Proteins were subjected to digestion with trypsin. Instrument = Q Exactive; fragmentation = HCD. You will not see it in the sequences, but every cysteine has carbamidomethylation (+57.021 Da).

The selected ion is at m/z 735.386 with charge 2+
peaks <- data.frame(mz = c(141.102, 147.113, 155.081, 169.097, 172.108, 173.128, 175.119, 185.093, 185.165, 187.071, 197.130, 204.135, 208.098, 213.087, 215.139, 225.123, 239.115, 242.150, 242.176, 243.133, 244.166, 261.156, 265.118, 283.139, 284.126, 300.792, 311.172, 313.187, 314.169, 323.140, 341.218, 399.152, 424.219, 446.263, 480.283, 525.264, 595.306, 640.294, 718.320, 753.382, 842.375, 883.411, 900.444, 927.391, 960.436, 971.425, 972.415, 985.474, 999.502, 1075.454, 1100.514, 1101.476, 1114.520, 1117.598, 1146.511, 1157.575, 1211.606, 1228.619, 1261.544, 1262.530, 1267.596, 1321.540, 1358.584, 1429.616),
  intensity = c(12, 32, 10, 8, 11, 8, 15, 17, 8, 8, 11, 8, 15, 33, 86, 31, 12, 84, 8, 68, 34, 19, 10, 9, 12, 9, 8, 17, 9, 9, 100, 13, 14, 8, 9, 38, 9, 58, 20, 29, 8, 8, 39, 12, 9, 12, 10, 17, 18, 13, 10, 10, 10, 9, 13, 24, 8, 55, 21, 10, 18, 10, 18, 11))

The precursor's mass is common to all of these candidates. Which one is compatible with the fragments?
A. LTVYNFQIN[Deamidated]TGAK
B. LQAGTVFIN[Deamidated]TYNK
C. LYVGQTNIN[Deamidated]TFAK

Choose B, LQAGTVFIN[Deamidated]TYNK. Series b and y, matched ions: 2 for A, 11 for B and 1 for C.

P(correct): 99%
Peak identities:
m/z 147.11: y1
m/z 225.12: b2-NH3
m/z 242.15: b2
m/z 261.16: y2
m/z 313.19: b3
m/z 424.22: y3
m/z 525.26: y4
m/z 640.29: y5
m/z 753.38: y6
m/z 883.41: y7-NH3
m/z 900.44: y7
m/z 1157.58: y10
m/z 1211.61: y11-NH3
m/z 1228.62: y11